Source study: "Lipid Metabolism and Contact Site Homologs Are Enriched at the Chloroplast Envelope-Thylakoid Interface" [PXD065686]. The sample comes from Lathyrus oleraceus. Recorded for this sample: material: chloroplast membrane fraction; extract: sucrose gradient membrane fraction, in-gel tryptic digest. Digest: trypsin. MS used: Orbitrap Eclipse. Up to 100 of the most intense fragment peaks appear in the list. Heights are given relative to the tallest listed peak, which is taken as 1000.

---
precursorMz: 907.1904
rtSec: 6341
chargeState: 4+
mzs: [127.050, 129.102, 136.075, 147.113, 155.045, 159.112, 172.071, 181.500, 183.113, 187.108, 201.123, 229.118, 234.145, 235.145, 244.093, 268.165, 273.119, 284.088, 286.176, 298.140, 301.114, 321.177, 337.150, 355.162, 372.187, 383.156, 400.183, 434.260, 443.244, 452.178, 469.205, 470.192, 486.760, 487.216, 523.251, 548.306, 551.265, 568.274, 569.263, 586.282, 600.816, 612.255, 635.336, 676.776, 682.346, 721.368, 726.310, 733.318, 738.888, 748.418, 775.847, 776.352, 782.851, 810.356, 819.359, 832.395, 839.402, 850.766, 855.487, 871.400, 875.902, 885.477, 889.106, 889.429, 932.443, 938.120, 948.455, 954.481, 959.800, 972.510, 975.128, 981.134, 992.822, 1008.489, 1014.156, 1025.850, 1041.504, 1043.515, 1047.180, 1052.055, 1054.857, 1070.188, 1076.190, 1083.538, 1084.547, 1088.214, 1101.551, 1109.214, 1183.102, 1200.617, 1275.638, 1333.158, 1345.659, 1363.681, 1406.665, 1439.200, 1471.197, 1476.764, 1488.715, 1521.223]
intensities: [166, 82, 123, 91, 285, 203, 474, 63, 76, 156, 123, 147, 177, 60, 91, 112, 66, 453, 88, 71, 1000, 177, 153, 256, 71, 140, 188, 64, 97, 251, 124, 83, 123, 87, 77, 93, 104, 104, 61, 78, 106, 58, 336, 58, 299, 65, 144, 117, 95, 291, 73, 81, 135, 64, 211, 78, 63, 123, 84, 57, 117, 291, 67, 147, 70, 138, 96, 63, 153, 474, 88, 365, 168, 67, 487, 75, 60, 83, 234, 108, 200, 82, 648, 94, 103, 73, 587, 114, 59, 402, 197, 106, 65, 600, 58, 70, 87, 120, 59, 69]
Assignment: GNEVSVVEM[Oxidation]DGQFDRLDELIYVESHLSNLSSK
Match probability: 99%
Competing matches: none close
PTMs: oxidation on M9
Molecular formula: C155H245N41O57S
Calculated monoisotopic mass: 3624.7254 Da
Matched intensity: 74%
Bond coverage: 24 of 31
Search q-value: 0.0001
Precursor neutral mass: 3624.732 Da
Fragment assignments:
147.113  y1
234.145  y2
321.177  y3
434.260  y4
548.306  y5
635.336  y6
748.418  y7
885.477  y8
443.244  y8^2
972.510  y9
486.760  y9^2
1101.551  y10
1200.617  y11
600.816  y11^2
1363.681  y12
682.346  y12^2
1476.764  y13
738.888  y13^2
1052.055  y18^2
1183.102  y20^2
1275.638  y22^2
850.766  y22^3
1333.158  y23^2
889.106  y23^3
1406.665  y24^2
938.120  y24^3
1471.197  y25^2
981.134  y25^3
1014.156  y26^3
1047.180  y27^3
1076.190  y28^3
1109.214  y29^3
172.071  b2
301.114  b3
400.183  b4
487.216  b5
586.282  b6
129.102  y1-H2O
1083.538  y10-H2O
1439.200  y25-CH4SO^2
155.045  b2-NH3
284.088  b3-NH3
383.156  b4-NH3
469.205  b5-H2O
470.192  b5-NH3
568.274  b6-H2O
569.263  b6-NH3
273.119  a3
372.187  a4
159.112  internal VS-CO
183.113  internal LS-H2O
187.108  internal VS
201.123  internal LS
229.118  internal EV
244.093  internal NE
268.165  internal VSV-H2O
286.176  internal VSV
136.075  imm(Y)
1084.547  y10-H2O 13C